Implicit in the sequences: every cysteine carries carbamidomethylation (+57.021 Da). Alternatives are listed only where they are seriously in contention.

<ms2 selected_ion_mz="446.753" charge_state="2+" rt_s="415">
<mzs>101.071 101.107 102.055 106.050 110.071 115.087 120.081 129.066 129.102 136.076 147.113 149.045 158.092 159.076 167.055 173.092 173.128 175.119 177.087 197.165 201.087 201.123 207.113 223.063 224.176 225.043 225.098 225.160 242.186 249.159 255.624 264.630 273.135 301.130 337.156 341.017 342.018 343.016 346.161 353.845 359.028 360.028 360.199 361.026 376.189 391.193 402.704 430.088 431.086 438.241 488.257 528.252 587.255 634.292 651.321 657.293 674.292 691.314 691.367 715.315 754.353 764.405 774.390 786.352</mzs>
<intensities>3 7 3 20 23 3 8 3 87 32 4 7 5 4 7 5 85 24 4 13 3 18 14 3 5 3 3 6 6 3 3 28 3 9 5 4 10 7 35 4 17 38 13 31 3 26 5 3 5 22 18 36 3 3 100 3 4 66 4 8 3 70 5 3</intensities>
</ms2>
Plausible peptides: {"KLYQGQR": "very strong"}
Intensity explained: 31%; Backbone bonds with an ion: 5 of 6; Species: Streptomyces albidoflavus; Order not shown by the fragments: G5-Q6
Peak assignments:
- 651.321: y5
- 764.405: y6
- 136.076: imm Y
- 175.119: y1
- 438.241: prec-NH3^2
- 488.257: y4
- 360.199: y3
- 101.107: a1
- 242.186: b2
- 225.160: b2-NH3
- 158.092: y1-NH3
- 224.176: b2-H2O
- 101.071: imm Q
- 634.292: y5-NH3

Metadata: The protein sample was treated with trypsin for digestion. Fragment spectra were generated by HCD and measured on Orbitrap Exploris 480.